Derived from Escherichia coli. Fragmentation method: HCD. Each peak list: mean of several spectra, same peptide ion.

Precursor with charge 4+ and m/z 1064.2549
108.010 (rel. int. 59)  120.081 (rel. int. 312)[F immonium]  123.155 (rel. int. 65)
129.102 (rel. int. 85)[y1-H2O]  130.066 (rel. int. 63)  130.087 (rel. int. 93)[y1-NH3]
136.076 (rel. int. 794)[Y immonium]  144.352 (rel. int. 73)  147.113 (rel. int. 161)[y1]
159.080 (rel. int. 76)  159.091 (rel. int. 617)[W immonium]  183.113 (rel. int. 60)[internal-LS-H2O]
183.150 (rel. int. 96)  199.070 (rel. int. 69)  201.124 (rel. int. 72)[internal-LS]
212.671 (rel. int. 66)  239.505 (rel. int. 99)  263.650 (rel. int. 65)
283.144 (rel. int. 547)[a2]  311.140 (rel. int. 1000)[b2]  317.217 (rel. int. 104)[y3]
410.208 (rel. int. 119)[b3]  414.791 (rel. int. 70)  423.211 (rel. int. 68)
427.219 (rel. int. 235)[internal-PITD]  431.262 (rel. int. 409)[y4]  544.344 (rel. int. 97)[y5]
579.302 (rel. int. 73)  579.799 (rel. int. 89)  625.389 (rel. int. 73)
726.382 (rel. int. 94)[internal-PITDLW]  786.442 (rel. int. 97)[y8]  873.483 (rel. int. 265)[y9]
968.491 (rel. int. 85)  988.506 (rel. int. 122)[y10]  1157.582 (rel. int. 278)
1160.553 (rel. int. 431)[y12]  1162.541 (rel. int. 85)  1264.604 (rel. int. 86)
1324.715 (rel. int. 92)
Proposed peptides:
1) YFVPITDLWGGQLSYIGFTN[Deamidated]FDWGSDLGDDSGNAINGIK 0.85
2) YFVPITDLWGGQ[Deamidated]LSYIGFTNFDWGSDLGDDSGNAINGIK 0.05
The peaks do not settle the modification site.
Mods: deamidation on N20
Bond coverage: 10 of 38
Protein match: Nucleoside-specific channel-forming protein Tsx (tsx, P0A927)
Residues: 191-229
Species: Escherichia coli